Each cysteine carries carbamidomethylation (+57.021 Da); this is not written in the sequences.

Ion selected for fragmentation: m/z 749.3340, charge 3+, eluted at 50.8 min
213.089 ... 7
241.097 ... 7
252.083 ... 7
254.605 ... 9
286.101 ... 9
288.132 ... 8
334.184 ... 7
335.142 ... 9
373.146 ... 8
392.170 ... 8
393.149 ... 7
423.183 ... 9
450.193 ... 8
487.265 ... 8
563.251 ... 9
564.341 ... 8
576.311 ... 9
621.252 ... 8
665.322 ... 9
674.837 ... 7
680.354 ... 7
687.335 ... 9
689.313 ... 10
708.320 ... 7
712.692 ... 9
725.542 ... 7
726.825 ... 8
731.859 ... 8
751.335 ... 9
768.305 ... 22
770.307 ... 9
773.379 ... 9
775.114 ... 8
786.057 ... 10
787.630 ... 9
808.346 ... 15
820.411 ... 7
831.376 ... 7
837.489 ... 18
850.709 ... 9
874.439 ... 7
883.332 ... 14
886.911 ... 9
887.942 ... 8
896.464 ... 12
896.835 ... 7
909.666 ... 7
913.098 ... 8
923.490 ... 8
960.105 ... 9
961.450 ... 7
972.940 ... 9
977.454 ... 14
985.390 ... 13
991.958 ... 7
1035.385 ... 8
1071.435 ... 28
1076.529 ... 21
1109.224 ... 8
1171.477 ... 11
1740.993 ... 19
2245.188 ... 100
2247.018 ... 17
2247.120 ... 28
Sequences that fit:
1. GILGYTEDQVVSTDFNGDCR | 0.90
PTMs: only the fixed ones | Bonds covered: 6 of 19 | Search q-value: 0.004
Ions assigned:
  621.252 y5
  768.305 y6
  831.376 b8-18
  883.332 y7
  977.454 b9
  1071.435 y9
  1076.529 b10

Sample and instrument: The peptides result from digestion with trypsin. The measurements were made on timsTOF Pro.